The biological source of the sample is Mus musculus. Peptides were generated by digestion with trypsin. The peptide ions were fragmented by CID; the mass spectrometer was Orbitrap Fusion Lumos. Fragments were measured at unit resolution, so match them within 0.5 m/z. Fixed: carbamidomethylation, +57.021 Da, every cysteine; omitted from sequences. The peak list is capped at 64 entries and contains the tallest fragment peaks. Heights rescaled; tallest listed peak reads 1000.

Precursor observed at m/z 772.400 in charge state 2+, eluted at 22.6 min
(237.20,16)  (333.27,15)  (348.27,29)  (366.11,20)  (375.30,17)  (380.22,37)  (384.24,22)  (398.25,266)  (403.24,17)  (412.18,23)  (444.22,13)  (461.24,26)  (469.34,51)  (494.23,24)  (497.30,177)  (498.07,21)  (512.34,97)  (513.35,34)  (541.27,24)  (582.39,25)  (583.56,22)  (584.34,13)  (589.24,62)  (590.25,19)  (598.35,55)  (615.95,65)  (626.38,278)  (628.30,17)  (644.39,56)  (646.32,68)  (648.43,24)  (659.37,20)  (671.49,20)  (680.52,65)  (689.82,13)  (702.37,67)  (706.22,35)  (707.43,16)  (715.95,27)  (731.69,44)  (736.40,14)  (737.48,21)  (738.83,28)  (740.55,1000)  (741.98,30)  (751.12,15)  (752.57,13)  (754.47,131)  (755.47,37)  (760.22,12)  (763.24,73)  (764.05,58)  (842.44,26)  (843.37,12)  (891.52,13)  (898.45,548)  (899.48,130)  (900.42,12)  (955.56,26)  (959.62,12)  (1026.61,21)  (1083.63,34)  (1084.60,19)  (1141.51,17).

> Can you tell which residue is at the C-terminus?
R, that is, arginine.

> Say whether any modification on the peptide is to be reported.
Yes. To be listed: oxidation on M4.

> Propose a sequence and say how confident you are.
IAEM[Oxidation]GKPVLGENNR
Probability: 99%
Also possible: none found

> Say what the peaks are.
[(403.24, "y3"), (461.24, "b4"), (589.24, "y5"), (590.25, "y5 M+1"), (615.95, "y11++"), (646.32, "b6"), (680.52, "y12++"), (702.37, "y6"), (715.95, "y13++"), (842.44, "b8"), (843.37, "b8 M+1"), (898.45, "y8"), (899.48, "y8 M+1"), (955.56, "b9"), (1026.61, "y9"), (1083.63, "y10"), (1084.60, "y10 M+1")]

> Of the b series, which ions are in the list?
b4, b6, b8 and b9.

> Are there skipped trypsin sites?
It has none.

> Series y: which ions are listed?
y3, y5, y6, y8, y9, y10, y11, y12 and y13.

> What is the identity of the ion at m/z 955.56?
The m/z 955.56 peak is b9, meaning the first 9 residues (IAEMGKPVL), charge 1+.